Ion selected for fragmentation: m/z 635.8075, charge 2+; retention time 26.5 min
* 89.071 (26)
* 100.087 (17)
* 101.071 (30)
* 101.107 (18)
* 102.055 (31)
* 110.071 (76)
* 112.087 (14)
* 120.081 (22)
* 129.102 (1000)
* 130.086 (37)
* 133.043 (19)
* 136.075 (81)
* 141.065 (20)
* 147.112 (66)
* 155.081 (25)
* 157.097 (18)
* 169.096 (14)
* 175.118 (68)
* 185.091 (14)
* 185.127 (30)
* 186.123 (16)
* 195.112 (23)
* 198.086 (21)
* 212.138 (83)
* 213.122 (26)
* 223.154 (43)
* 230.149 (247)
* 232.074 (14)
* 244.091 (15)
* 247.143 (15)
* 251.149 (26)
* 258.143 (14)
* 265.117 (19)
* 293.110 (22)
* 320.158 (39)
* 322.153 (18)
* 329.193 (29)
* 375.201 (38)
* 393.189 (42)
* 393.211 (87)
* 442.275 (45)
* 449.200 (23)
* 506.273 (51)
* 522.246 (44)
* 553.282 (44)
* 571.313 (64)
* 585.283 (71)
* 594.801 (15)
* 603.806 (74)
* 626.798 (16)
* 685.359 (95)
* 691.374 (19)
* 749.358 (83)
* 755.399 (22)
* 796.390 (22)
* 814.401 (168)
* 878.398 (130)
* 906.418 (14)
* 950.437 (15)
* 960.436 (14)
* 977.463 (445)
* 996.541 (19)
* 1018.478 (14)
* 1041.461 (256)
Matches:
1. TKYENELAM(ox)R, 0.99
Mods: oxidation on M9
Elemental formula: C53H87N15O19S
Theoretical neutral mass: 1269.6023 Da
Observed mass: 1269.600 Da
What each peak is:
977.463: y8-CH4SO
1041.461: y8
230.149: b2
814.401: y7-CH4SO
878.398: y7
685.359: y6-CH4SO
393.211: b3
212.138: b2-H2O
749.358: y6
136.075: Y immonium
603.806: prec-CH4SO++
585.283: y9++
175.118: y1
571.313: y5-CH4SO
506.273: y4
442.275: y4-CH4SO
553.282: y9-CH4SO++
393.189: y3
375.201: b3-H2O
102.055: E immonium
329.193: y3-CH4SO
213.122: b2-NH3
322.153: y2
101.107: K immonium
626.798: prec-H2O++
112.087: R-NH3 immonium

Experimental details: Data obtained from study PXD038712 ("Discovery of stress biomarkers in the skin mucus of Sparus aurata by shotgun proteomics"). The sample was prepared from Sparus aurata. Sample conditions: material: skin mucus; treatment: hypoxia. Digested with trypsin. Mass spectrometer: Q Exactive.